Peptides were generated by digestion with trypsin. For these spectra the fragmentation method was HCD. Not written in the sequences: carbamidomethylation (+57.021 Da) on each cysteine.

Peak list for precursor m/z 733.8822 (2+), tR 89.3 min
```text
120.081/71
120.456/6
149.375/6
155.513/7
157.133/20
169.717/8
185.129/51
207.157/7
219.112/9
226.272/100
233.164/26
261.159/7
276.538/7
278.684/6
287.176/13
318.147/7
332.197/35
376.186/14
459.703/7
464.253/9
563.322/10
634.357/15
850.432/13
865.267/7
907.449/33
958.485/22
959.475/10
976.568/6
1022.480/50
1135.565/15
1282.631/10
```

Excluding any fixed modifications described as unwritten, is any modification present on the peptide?
Yes. Present: deamidation on N7 and oxidation on M11.

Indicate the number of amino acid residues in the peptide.
14 residues in total.

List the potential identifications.
IAFLDGN[+0.9840]TAVM[+15.9949]LGK (95%)

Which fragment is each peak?
imm(F): 120.081
a2: 157.133
b2: 185.129
int. AF: 219.112
int. FL-28: 233.164
int. FL: 261.159
int. AVM[+15.9949]: 318.147
b3: 332.197
int. FLD: 376.186
y4: 464.253
y5: 563.322
y6: 634.357
y8: 850.432
y9: 907.449
y10-64: 958.485
y10: 1022.480
y11: 1135.565
y12: 1282.631

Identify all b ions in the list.
b2 and b3.

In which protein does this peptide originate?
Elongation factor Tu, chloroplastic (CHLRE_12g498600v5, A0A2K3D3E1, Chlamydomonas reinhardtii), residues 482 to 495; number of other genes with the same peptide: 1.

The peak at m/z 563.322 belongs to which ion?
m/z 563.322 is due to y5, that is, the last 5 residues (VMLGK), charge 1+.

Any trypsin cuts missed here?
Missed sites: 0.